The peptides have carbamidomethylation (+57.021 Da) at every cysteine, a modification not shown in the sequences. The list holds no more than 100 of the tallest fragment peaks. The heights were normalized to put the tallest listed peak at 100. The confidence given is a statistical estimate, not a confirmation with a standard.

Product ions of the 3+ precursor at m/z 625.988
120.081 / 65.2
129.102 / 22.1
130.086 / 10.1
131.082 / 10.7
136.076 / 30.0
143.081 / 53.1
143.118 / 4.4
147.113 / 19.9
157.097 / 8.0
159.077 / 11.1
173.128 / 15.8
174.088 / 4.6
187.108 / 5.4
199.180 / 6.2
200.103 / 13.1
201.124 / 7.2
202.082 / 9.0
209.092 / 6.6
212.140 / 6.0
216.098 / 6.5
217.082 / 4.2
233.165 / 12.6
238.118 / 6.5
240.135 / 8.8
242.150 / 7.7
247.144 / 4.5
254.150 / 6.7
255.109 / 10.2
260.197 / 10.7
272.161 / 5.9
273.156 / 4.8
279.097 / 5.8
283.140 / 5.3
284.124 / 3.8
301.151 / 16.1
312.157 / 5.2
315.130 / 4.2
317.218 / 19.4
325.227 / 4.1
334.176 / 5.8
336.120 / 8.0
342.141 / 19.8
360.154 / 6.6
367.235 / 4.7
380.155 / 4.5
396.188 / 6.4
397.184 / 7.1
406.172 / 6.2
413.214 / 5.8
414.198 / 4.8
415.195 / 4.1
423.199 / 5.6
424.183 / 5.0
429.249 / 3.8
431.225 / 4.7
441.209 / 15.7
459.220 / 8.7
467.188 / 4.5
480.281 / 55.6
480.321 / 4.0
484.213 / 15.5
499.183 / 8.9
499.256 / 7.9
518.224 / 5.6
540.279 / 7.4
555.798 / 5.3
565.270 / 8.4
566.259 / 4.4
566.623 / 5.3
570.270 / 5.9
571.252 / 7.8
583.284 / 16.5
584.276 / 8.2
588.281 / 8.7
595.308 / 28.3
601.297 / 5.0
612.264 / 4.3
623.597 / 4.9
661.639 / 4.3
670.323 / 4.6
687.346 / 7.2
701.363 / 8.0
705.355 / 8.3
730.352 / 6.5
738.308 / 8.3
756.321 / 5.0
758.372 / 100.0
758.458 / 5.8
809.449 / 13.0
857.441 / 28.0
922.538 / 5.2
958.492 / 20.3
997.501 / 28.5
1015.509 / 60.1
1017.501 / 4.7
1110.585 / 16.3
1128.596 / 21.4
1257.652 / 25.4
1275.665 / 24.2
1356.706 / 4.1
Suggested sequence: [+43.0058]-VGTNSVFLGTVYDYGIK
Confidence in the match: more likely than not
Precursor neutral mass: 1874.942 Da
Interpreted peaks: {"Imm-F": 120.08, "y(1)-H2O": 129.10, "y(1)-NH3": 130.09, "internal-GT-CO": 131.08, "Imm-Y": 136.08, "b(1)": 143.08, "y(1)": 147.11, "internal-GT": 159.08, "internal-TV-CO": 173.13, "internal-NS-CO": 174.09, "internal-SV": 187.11, "b(2)": 200.10, "internal-TV": 201.12, "internal-NS": 202.08, "internal-TN": 216.10, "internal-VF": 247.14, "internal-LGT-H2O": 254.15, "y(2)": 260.20, "internal-LGT": 272.16, "a(3)": 273.16, "internal-YD": 279.10, "b(3)-H2O": 283.14, "b(3)": 301.15, "y(3)": 317.22, "internal-SVF": 334.18, "internal-DYG": 336.12, "internal-GTNS": 360.15, "b(4)-H2O": 397.18, "b(4)": 415.20, "y(4)": 480.28, "b(5)-H2O": 484.21, "internal-YDYG": 499.18, "y(9)-H2O(2+)": 499.26, "y(10)-H2O(2+)": 555.80, "b(6)-H2O": 583.28, "y(5)": 595.31, "b(6)": 601.30, "b(7)-H2O": 730.35, "y(6)": 758.37, "y(7)": 857.44, "y(8)": 958.49, "y(9)-H2O": 997.50, "y(9)": 1015.51, "y(10)-H2O": 1110.59, "y(10)": 1128.60, "y(11)-H2O": 1257.65, "y(11)": 1275.67}

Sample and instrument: Proteolytic enzyme: trypsin. Fragmentation: HCD; instrument: Orbitrap Exploris 480.